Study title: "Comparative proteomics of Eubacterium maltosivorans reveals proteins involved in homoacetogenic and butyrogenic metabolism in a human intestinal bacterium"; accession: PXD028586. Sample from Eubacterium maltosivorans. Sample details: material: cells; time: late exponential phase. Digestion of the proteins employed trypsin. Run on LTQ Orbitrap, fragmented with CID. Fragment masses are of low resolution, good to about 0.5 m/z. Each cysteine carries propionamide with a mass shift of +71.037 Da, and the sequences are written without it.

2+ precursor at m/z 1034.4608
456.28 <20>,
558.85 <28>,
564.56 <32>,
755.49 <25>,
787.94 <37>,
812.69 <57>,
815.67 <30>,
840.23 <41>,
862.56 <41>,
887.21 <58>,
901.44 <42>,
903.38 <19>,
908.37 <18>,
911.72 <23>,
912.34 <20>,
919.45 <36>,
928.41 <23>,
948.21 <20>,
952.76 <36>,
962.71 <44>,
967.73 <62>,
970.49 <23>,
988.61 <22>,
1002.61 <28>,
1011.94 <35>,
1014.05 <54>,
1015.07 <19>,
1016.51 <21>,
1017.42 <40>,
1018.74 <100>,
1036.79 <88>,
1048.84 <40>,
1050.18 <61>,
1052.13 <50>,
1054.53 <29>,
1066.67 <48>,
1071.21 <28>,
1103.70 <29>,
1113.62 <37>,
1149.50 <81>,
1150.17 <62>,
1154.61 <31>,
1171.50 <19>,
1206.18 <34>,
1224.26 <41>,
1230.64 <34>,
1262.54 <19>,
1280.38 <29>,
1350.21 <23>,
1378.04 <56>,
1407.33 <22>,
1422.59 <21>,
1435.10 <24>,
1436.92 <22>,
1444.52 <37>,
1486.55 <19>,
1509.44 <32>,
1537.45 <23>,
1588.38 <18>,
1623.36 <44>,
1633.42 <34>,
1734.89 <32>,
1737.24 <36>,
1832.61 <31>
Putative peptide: ELSDDMDIVM(ox)DDDNILAK
Estimated confidence: very high
Formula: C84H138N20O36S2; Mass error: +2.2 ppm; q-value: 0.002; Protein: DNA-directed RNA polymerase subunit beta' (rpoC, A0A4P9C8M9); Location: 1189-1206; Measured neutral mass: 2066.907 Da
Fragment matches: 903.38: y8; 1050.18: y9; 1149.50: y10; 1262.54: y11; 1623.36: y14; 1280.38: b11; 1737.24: b15; 787.94: y7 or b7-H2O